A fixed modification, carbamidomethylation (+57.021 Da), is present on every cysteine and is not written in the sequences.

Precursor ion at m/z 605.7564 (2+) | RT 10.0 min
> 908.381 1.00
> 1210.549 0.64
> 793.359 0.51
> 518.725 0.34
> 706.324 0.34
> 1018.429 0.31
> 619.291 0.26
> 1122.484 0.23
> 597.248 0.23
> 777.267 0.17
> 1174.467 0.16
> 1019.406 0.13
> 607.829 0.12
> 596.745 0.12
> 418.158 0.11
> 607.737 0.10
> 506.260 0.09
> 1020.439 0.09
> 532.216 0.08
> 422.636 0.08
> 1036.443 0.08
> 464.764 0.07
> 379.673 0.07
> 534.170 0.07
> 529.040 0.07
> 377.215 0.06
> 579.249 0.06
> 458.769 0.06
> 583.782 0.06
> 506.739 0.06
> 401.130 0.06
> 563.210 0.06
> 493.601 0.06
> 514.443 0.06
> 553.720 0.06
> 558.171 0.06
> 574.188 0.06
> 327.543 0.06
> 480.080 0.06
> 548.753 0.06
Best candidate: SSQDSSDQ[Deamidated]DLK (0.95)
Formula: C46H75N13O25
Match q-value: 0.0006
Protein: aminomethyltransferase (gcvT, A0A0H3CD57)
Position in protein: 2-12
Taxon: Caulobacter vibrioides
Annotation:
> 908.381 1.00 (y8+)
> 1210.549 0.64 (n/a)
> 793.359 0.51 (y7+)
> 518.725 0.34 (y9++)
> 706.324 0.34 (y6+)
> 1018.429 0.31 (y9-H2O+)
> 619.291 0.26 (y5+)
> 1122.484 0.23 (n/a)
> 597.248 0.23 (precursor-NH3++)
> 777.267 0.17 (n/a)
> 1174.467 0.16 (n/a)
> 1019.406 0.13 (y9-NH3+)
> 607.829 0.12 (n/a)
> 596.745 0.12 (precursor-H2O++)
> 418.158 0.11 (b4+)
> 607.737 0.10 (n/a)
> 506.260 0.09 (n/a)
> 1020.439 0.09 (n/a)
> 532.216 0.08 (n/a)
> 422.636 0.08 (n/a)
> 1036.443 0.08 (y9+)
> 464.764 0.07 (n/a)
> 379.673 0.07 (n/a)
> 534.170 0.07 (n/a)
> 529.040 0.07 (n/a)
> 377.215 0.06 (n/a)
> 579.249 0.06 (n/a)
> 458.769 0.06 (n/a)
> 583.782 0.06 (n/a)
> 506.739 0.06 (n/a)
> 401.130 0.06 (b4-NH3+)
> 563.210 0.06 (n/a)
> 493.601 0.06 (n/a)
> 514.443 0.06 (n/a)
> 553.720 0.06 (y10-NH3++)
> 558.171 0.06 (n/a)
> 574.188 0.06 (n/a)
> 327.543 0.06 (n/a)
> 480.080 0.06 (n/a)
> 548.753 0.06 (n/a)

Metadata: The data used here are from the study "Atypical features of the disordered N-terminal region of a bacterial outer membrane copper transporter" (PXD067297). The sample derives from Caulobacter vibrioides NA1000. Digestion was done with trypsin. Spectra from timsTOF Pro.